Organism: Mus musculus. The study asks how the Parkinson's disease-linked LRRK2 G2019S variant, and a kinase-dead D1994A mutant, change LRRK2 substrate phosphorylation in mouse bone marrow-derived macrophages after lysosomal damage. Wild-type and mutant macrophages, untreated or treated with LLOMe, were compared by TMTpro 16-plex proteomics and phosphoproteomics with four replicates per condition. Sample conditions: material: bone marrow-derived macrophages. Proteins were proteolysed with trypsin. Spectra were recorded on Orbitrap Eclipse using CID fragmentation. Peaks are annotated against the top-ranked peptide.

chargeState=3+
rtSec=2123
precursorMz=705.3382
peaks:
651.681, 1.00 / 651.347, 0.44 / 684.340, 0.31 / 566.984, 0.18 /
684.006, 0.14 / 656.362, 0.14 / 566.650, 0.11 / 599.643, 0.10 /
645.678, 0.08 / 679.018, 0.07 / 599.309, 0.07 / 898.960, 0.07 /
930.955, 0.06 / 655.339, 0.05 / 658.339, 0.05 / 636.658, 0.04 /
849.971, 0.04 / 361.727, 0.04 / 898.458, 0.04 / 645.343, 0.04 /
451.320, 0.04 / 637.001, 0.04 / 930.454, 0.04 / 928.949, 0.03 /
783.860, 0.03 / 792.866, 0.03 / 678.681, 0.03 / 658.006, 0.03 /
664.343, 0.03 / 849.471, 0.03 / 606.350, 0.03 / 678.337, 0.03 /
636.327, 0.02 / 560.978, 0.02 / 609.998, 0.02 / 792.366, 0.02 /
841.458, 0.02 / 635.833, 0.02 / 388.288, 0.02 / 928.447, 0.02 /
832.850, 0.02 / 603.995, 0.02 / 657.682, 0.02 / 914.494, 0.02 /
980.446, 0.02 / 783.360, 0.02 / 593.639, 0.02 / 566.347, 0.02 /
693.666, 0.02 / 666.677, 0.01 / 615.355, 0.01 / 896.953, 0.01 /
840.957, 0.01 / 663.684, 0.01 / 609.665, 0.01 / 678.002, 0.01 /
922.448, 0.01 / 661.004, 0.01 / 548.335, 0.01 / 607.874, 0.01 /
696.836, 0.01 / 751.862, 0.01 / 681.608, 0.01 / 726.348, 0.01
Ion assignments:
451.320 y1
566.347 y2
361.727 y3^2
635.833 y8^2
664.343 y9^2
898.458 y15^2
599.309 y15^3
548.335 y2-H2O
615.355 y9-H3PO4^2
655.339 y9-H2O^2
849.471 y15-H3PO4^2
783.360 b16-H3PO4^2
684.006 precursor-CH4SO^3
599.643 y15^3 M+1
684.340 precursor-CH4SO^3 M+1
849.971 y15-H3PO4^2 M+1
898.960 y15^2 M+1
Call: (ac)-M(ox)EPSGGGLGPGRGT(ph)RDK(tmtpro) (prob. 0.90)
Molecular formula: C77[13C]7H142N25[15N]2O32PS
Calculated mass: 2112.9948 Da
Mass error: -1.0 ppm
Cleavages seen: 6 of 16
Organism: Mus musculus
Observed mass: 2112.993 Da